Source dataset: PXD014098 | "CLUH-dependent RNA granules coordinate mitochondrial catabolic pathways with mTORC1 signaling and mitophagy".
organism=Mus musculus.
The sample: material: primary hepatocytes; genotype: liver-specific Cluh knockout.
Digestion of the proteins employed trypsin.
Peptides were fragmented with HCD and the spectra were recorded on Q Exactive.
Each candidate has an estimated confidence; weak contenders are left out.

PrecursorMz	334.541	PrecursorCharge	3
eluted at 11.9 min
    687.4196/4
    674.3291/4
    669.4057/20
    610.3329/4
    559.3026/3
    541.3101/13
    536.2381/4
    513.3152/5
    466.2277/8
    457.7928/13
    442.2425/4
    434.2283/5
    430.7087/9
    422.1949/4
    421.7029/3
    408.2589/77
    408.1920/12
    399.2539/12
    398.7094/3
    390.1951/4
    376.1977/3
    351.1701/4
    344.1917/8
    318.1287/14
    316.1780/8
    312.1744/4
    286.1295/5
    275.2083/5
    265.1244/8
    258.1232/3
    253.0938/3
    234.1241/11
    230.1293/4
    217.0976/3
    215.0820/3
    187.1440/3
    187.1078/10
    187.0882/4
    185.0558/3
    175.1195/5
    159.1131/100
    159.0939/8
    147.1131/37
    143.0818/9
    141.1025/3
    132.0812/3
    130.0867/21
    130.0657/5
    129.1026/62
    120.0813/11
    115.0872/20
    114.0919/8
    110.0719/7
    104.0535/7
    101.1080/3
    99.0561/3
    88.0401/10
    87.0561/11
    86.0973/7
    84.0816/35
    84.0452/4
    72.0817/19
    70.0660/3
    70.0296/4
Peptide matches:
1. SVGREVVKK, probability 90%
Modifications: none | Intensity explained: 56% | Backbone bonds with an ion: 4 of 8 | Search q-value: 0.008 | Taxon: Mus musculus | Order not shown by the fragments: G3-V7
Fragment matches: imm. V = 72.0817; imm. E-H2O = 84.0452; imm. K-NH3 = 84.0816; imm. K = 101.1080; y1-H2O = 129.1026; y1-NH3 = 130.0867; y1 = 147.1131; a2 = 159.1131; b2 = 187.1078; y2 = 275.2083; y7-H2O 2+ = 399.2539; y7 2+ = 408.2589; internal VGRE = 442.2425; y8 2+ = 457.7928; b6-H2O = 610.3329